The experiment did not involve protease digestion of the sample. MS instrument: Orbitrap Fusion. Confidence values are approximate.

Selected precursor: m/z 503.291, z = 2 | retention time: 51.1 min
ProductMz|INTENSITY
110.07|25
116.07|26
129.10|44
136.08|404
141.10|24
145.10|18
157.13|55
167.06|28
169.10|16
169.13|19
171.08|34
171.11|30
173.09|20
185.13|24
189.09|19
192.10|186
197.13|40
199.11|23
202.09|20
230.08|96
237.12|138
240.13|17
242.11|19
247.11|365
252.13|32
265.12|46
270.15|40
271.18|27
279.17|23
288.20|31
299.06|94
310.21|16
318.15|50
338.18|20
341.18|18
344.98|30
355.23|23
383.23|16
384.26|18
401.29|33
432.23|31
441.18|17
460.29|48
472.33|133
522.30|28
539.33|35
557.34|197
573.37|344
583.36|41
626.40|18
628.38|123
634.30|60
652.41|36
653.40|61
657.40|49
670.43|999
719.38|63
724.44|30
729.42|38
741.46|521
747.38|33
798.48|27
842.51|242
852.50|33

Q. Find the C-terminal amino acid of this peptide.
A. L/I = leucine or isoleucine.

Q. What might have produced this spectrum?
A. YTAPTAIRL
Match confidence: secure, 99%
Not ruled out: n/a

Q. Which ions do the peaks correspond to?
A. immonium Y 136.08, int AP-CO 141.10, int TA-CO 145.10, int AI-CO 157.13, int AP 169.10, int PT-CO 171.11, int TA 173.09, int AI 185.13, int PT 199.11, a2 237.12, b2-H2O 247.11, int TAP-H2O 252.13, b2 265.12, int TAP 270.15, y2-NH3 271.18, y2 288.20, b3-H2O 318.15, int APTA 341.18, int PTAI 383.23, y3-NH3 384.26, y3 401.29, y4 472.33, int PTAIR 539.33, y5 573.37, y6-H2O 652.41, y6-NH3 653.40, y6 670.43, y7-NH3 724.44, y7 741.46, y8 842.51

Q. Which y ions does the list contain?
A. y2, y3, y4, y5, y6, y7 and y8.

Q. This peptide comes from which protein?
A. Acetyl-coenzyme A synthetase, cytoplasmic (ACSS2, Q9NR19), residues 407 to 415.

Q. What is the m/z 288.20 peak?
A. Identity of m/z 288.20: y2 - the last 2 residues (RL), charge 1+.

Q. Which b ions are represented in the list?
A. b2.